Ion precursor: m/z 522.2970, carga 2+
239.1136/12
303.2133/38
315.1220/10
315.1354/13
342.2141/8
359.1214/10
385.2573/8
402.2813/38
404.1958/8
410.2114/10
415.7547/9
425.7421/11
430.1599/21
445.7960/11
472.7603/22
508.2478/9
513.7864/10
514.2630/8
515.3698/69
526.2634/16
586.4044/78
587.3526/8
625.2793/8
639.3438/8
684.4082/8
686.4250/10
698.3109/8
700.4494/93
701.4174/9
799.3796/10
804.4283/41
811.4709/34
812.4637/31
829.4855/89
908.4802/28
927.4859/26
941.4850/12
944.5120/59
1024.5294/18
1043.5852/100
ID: VDENALVKR (confidence 0.99)
Modifications: none; Chemical formula: C44H78N14O15; Error: +2.2 ppm; Explained intensity: 71%; Bonds covered: 7 of 8; Protein's organism: Brucella abortus; Precursor neutral mass: 1042.579 Da; Residues the ladder does not order: K8-R9
Fragment annotation:
- 303.2133: y2
- 342.2141: y6-NH3++
- 359.1214: int. DEN
- 385.2573: y3-NH3
- 402.2813: y3
- 472.7603: y8++
- 513.7864: prec-NH3++
- 515.3698: y4
- 586.4044: y5
- 625.2793: b6-NH3
- 700.4494: y6
- 811.4709: y7-H2O
- 812.4637: y7-NH3
- 829.4855: y7
- 927.4859: y8-NH3
- 944.5120: y8
- 1043.5852: prec

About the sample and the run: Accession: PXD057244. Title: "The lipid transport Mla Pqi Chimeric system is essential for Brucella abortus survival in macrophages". The sample is from Brucella abortus. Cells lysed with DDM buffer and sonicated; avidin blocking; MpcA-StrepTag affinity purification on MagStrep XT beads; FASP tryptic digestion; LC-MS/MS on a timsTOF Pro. Proteins were subjected to digestion with trypsin. Recorded on timsTOF Pro.